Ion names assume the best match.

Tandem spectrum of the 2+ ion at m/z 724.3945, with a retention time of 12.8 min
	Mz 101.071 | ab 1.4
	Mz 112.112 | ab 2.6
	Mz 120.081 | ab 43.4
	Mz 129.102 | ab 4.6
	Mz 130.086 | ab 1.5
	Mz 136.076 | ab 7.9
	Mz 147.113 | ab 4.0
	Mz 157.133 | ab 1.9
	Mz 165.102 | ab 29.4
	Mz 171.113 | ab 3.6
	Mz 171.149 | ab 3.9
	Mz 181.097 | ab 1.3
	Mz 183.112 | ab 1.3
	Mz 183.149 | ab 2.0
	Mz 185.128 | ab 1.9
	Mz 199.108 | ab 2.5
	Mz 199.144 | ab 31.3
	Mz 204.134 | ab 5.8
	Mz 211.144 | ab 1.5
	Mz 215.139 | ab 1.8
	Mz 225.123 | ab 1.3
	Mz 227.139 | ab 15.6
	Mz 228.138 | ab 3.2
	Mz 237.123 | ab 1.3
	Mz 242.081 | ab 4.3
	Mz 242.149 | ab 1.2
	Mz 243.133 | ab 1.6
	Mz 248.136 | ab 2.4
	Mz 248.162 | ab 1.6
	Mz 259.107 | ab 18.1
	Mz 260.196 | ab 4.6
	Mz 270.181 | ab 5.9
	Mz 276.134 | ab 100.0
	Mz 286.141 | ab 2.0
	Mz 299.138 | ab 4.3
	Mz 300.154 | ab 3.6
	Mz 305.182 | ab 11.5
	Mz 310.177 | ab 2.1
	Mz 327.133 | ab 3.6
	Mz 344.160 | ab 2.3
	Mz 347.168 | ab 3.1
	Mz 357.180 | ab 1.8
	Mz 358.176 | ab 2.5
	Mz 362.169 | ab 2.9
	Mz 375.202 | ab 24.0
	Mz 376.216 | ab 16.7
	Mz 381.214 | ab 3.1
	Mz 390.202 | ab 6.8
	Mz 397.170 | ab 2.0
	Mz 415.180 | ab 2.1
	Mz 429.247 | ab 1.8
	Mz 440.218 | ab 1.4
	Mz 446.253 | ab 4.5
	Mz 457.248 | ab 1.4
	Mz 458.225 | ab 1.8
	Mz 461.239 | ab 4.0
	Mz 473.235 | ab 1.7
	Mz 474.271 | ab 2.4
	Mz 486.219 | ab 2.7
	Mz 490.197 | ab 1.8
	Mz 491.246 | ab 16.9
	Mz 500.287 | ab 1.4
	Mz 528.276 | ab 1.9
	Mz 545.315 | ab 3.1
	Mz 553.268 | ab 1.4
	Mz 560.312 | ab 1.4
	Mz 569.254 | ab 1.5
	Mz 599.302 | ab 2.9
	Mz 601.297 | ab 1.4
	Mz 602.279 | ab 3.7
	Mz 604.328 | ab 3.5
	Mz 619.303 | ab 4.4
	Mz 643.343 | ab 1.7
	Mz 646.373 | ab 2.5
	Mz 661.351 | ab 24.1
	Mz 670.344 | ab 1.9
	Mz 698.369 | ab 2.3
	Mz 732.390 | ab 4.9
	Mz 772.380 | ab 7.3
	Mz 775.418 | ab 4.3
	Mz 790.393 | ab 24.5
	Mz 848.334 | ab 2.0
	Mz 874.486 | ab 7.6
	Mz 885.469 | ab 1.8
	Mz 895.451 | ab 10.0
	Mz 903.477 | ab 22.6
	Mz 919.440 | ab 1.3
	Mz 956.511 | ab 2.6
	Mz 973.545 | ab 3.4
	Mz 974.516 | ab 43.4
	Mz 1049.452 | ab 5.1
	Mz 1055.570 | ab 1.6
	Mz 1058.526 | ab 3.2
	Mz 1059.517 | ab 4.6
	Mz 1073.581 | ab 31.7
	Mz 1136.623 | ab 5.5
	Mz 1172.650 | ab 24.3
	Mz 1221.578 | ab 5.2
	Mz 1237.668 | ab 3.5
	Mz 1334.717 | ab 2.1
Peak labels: 147.113 y1, 204.134 y2, 305.182 y3, 376.216 y4, 491.246 y5, 604.328 y6, 661.351 y7, 790.393 y8, 903.477 y9, 974.516 y10, 1073.581 y11, 1172.650 y12, 276.134 b2, 375.202 b3, 474.271 b4, 129.102 y1-H2O, 130.086 y1-NH3, 473.235 y5-H2O, 643.343 y7-H2O, 772.380 y8-H2O, 885.469 y9-H2O, 956.511 y10-H2O, 1055.570 y11-H2O, 259.107 b2-NH3, 358.176 b3-NH3, 457.248 b4-NH3, 528.276 b5-NH3, 248.136 a2, 157.133 int AI-CO, 171.113 int VA, 171.149 int VV-CO, 185.128 int AI, 199.144 int VV, 215.139 int IE-CO, 225.123 int IE-H2O, 243.133 int IE, 270.181 int VVA, 286.141 int GLD, 300.154 int IEG, 415.180 int EGLD, 101.071 imm. Q, 120.081 imm. F
Candidate: FQVVAIEGLDATGK, probability 99%
Precursor error: +1.8 ppm
Explained intensity: 70%
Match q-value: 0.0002
Order not shown by the fragments: F1-Q2

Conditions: Recorded for this sample: material: cells. Digestion protease: trypsin. Measured on Orbitrap Fusion Lumos.